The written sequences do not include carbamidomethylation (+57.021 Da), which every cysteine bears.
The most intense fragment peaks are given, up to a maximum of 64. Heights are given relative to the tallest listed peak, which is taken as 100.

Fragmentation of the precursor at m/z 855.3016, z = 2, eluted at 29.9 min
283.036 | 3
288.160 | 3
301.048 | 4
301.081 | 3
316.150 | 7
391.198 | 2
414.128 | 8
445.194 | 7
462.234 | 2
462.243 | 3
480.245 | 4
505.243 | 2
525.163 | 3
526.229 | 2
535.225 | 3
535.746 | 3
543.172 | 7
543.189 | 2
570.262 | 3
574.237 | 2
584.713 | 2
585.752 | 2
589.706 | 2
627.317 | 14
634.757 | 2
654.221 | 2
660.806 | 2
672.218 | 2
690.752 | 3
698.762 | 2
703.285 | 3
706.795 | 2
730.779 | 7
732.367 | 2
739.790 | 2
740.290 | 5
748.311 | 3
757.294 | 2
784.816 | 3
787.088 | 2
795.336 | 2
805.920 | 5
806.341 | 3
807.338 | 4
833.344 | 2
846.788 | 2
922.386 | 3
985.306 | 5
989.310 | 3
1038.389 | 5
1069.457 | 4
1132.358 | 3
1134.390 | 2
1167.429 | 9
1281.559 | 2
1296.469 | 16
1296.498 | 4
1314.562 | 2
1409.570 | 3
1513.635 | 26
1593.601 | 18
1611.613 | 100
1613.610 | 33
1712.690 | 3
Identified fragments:
m/z 301.048: y2 +S(ph)D
m/z 414.128: y3 +L
m/z 543.172: y4 +E
m/z 672.218: y5 +E
m/z 480.245: b4
m/z 627.317: b5 +F
m/z 1038.389: b8 +S(ph)DE
m/z 1167.429: b9 +E
m/z 1296.469: b10 +E
m/z 1409.570: b11 +L
m/z 283.036: y2-H2O
m/z 316.150: y3-H3PO4
m/z 445.194: y4-H3PO4
m/z 525.163: y4-H2O
m/z 574.237: y5-H3PO4
m/z 703.285: y6-H3PO4
m/z 985.306: y8-H3PO4
m/z 1132.358: y9-H3PO4
m/z 462.234: b4-H2O
m/z 1069.457: b9-H3PO4
m/z 535.225: b9-H3PO4++
m/z 739.790: b12-H3PO4++
m/z 846.788: precursor-NH3++
Sequence: KSTYFS(ph)DEEELS(ph)D
P(correct): 0.98
Theoretical neutral mass: 1708.5794 Da
Precursor mass error: +5.4 ppm
Intensity explained: 29%
Backbone bonds with an ion: 6 of 12
Source protein: Zinc finger CCHC-type and RNA-binding motif-containing protein 1 (ZCRB1, Q8TBF4)
Organism: Homo sapiens
Precursor neutral mass: 1708.589 Da
Order not shown by the fragments: K1-Y4, S6-E8, S12-D13

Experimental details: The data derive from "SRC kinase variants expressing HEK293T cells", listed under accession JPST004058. Taxon: Homo sapiens. Conditions of this sample: strain: HEK293T; material: cell lysate; extract: TiO2 phosphopeptide enrichment; genotype: GFP only (control). Peptides were generated by digestion with trypsin.